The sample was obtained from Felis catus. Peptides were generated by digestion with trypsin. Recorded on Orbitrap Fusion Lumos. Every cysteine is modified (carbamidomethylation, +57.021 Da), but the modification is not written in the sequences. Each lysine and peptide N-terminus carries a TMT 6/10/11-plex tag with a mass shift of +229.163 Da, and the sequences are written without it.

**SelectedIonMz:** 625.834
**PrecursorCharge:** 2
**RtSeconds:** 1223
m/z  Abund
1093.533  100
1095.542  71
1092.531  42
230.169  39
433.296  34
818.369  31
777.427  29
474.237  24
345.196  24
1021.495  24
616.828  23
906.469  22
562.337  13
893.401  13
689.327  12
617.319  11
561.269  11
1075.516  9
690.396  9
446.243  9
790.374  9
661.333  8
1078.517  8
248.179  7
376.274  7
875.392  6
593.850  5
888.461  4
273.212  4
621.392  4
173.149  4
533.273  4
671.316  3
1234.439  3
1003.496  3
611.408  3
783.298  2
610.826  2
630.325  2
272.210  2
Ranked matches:
#1 DESQEGK - 99%
Chemical formula: C46[13C]8H89N11[15N]2O20; Theoretical neutral mass: 1249.6556 Da; Share of listed intensity explained: 52%; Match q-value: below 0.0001; From protein: Succinate dehydrogenase [ubiquinone] iron-sulfur subunit, mitochondrial (SDHB, A0ABI7ZAK4); Protein positions: 162-168; Species: Felis catus; Measured neutral mass: 1249.653 Da
Identified fragments: 376.274 y1; 433.296 y2; 562.337 y3; 690.396 y4; 777.427 y5; 906.469 y6; 345.196 b1; 474.237 b2; 561.269 b3; 689.327 b4; 818.369 b5; 875.392 b6; 888.461 y6-H2O; 671.316 b4-H2O; 446.243 a2; 533.273 a3; 661.333 a4; 790.374 a5; 616.828 precursor-H2O^2; 617.319 precursor-NH3^2; 230.169 cleaved tag